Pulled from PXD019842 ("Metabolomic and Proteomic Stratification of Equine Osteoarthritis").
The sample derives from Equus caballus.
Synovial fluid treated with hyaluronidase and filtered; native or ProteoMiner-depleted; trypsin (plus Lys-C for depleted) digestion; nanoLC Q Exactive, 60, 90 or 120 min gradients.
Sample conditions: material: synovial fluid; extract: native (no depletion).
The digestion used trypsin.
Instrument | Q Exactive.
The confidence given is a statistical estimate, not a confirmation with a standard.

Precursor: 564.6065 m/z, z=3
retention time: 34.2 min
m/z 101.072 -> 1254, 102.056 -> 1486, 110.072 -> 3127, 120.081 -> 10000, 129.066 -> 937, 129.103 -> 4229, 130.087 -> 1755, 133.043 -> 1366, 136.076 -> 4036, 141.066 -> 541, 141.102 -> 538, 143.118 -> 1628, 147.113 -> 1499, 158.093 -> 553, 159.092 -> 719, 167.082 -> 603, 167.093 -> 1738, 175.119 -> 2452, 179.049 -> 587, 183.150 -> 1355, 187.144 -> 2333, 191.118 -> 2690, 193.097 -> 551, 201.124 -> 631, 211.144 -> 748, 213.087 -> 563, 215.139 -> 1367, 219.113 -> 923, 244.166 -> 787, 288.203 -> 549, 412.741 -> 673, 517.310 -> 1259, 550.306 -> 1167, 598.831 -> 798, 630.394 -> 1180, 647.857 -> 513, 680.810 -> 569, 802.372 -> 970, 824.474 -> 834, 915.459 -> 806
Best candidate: AFLDC[+57.0215]C[+57.0215]TH[+57.0215]ITQLR, 0.90
Modifications: carbamidomethylation on C5, carbamidomethylation on C6 and carbamidomethylation on H8 | Monoisotopic mass: 1690.7919 Da | Mass error: +3.4 ppm | Cleavages seen: 7 of 12 | Protein match: Complement C3 (C3, A0A9L0RG95) | Residues: 796-808 | Protein's organism: Equus caballus | Measured neutral mass: 1690.798 Da
Peak annotations:
mz,ion
120.081,imm F
110.072,imm H
191.118,a2
175.119,y1
187.144,IT-CO internal
215.139,IT internal
133.043,imm C(cam)
517.310,y4
101.072,imm Q
630.394,y5
802.372,y12-NH3(2+)
219.113,b2
824.474,y6
412.741,y6(2+)
680.810,y10(2+)
158.093,y1-NH3
288.203,y2